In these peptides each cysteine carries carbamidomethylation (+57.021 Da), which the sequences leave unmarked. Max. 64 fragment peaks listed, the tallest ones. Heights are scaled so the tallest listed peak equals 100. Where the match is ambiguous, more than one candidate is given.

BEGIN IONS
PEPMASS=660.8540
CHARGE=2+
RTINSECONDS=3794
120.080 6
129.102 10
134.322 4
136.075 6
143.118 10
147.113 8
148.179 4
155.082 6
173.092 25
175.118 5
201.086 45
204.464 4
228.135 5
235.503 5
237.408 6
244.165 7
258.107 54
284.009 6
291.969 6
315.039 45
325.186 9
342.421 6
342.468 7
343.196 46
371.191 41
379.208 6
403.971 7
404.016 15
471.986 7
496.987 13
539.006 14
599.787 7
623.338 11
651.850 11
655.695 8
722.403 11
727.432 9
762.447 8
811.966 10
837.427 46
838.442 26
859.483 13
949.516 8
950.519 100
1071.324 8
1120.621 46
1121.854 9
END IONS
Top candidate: AEGILDVFQ[Deamidated]TVK [very strong, 99%]
Mods: deamidation on Q9
Molecular formula: C60H97N13O20
Backbone bonds with an ion: 7 of 11
Protein: Receptor-type tyrosine-protein phosphatase alpha (PTPRA, P18433)
Location: 754-765
Precursor neutral mass: 1319.693 Da
Matched peaks: F immonium at 120.080 | y1-H2O at 129.102 | y1 at 147.113 | a2 at 173.092 | b2 at 201.086 | b3 at 258.107 | a4 at 343.196 | b4 at 371.191 | y5 at 623.338 | p-H2O^2 at 651.850 | y6 at 722.403 | y7 at 837.427 | y8 at 950.519 | y10 at 1120.621

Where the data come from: The biological material was derived from Homo sapiens. Proteolysis: trypsin. Ions fragmented via HCD.